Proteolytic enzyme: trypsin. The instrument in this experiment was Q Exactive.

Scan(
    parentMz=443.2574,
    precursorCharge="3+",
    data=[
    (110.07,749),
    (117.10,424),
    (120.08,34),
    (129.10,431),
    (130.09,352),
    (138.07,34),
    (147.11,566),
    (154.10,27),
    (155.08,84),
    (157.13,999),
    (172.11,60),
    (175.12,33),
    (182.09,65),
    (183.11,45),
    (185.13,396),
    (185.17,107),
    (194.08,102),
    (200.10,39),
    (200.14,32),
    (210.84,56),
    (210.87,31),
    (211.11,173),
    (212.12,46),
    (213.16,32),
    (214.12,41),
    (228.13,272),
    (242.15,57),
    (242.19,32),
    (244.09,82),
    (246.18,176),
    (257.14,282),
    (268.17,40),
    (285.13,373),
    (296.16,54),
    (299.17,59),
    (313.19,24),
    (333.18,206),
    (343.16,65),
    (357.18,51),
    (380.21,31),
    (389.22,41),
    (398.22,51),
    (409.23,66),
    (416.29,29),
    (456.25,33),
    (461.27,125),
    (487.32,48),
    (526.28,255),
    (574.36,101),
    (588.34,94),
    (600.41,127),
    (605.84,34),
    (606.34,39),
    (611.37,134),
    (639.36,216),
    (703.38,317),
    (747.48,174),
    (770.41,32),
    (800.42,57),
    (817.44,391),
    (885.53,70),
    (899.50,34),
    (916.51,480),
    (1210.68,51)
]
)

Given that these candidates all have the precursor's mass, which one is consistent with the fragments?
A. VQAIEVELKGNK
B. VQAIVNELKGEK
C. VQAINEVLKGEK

B
For the b and y ions, the match counts are 4 for A, 9 for B and 7 for C.

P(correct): 0.99
Fragment matches: [(129.10, "y1-H2O"), (130.09, "y1-NH3"), (147.11, "y1"), (200.14, "a2"), (211.11, "b2-NH3"), (228.13, "b2"), (299.17, "b3"), (313.19, "int QAI"), (333.18, "y3"), (343.16, "int VNE"), (357.18, "int NEL"), (409.23, "y7++"), (456.25, "int IVNE"), (461.27, "y4"), (574.36, "y5"), (605.84, "y11-H2O++"), (606.34, "y11-NH3++"), (800.42, "y7-NH3"), (817.44, "y7"), (916.51, "y8"), (1210.68, "y11-H2O")]